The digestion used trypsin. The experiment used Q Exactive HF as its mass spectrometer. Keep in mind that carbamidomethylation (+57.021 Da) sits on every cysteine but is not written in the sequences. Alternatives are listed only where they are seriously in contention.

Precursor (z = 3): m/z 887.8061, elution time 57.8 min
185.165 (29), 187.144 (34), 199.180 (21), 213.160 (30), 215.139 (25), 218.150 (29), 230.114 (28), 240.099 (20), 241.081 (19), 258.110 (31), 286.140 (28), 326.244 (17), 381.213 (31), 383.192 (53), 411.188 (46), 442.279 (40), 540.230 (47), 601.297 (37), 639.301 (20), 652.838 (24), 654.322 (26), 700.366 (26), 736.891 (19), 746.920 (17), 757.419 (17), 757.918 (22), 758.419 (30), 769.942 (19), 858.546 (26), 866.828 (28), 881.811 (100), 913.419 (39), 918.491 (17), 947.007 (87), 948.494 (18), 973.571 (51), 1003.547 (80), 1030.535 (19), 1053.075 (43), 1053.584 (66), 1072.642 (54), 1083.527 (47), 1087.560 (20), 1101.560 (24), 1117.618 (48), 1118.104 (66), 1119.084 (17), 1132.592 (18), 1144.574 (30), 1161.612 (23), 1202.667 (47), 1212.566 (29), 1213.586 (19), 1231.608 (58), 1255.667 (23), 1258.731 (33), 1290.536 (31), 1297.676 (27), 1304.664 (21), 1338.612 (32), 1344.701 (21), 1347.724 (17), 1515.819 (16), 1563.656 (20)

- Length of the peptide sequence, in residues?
  Length: 24 residues.

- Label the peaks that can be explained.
  * 185.165 = int(VL-CO)
* 213.160 = int(VL)
* 218.150 = y2
* 230.114 = a2
* 240.099 = b2-H2O
* 241.081 = b2-NH3
* 258.110 = b2
* 381.213 = y3
* 411.188 = b4-NH3
* 540.230 = b5-NH3
* 601.297 = y5
* 639.301 = b6-NH3
* 700.366 = y6
* 881.811 = precursor-H2O+++
* 918.491 = y16++
* 947.007 = y17++
* 1003.547 = y18++
* 1053.075 = y19++
* 1053.584 = y19++ isotope
* 1101.560 = y10
* 1117.618 = y20++
* 1132.592 = b21-NH3++
* 1202.667 = y22++
* 1297.676 = y12
* 1347.724 = b12-NH3

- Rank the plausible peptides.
  1) QEGLEVLGWRPVPVNTSVVGYYAK | 99%